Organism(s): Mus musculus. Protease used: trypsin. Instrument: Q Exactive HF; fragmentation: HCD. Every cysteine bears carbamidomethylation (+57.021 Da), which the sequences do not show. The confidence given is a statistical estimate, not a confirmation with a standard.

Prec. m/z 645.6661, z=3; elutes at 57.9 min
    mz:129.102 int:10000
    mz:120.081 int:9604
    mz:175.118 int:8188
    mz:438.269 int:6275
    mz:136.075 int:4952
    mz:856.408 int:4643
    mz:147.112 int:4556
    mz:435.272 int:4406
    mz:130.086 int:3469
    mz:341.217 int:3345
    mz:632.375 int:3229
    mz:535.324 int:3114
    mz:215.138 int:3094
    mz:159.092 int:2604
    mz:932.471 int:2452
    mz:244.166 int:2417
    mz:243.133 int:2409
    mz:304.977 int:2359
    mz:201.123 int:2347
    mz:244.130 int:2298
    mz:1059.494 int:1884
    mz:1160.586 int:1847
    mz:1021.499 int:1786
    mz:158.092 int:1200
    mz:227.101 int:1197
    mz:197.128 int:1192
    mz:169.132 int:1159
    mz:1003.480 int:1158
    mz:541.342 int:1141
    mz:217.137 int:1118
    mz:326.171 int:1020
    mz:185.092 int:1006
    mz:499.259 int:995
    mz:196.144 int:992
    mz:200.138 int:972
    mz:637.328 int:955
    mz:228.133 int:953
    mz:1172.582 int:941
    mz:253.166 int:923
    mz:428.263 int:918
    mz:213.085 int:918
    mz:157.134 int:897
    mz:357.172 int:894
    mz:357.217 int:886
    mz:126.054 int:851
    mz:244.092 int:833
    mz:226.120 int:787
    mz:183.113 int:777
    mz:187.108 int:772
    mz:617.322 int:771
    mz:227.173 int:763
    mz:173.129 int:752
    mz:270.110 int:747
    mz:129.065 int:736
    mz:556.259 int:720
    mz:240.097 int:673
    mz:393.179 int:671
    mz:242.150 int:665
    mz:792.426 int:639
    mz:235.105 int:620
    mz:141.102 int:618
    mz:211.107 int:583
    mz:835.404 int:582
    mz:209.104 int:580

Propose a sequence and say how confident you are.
{"KYPLDPDTELMPPPPPK": "high, 99%"}

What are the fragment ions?
129.102: y1-H2O, 130.086: y1-NH3, 136.075: imm(Y), 147.112: y1, 244.166: y2, 326.171: internal PLD, 341.217: y3, 438.269: y4, 535.324: y5, 556.259: internal PDTEL, 617.322: b5, 632.375: y6, 1059.494: b9, 1172.582: b10

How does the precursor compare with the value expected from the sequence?
Theoretical m/z 645.6693; mass error -4.9 ppm.

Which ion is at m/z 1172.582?
The peak at m/z 1172.582 is b10: the first 10 residues (KYPLDPDTEL), charge 1+.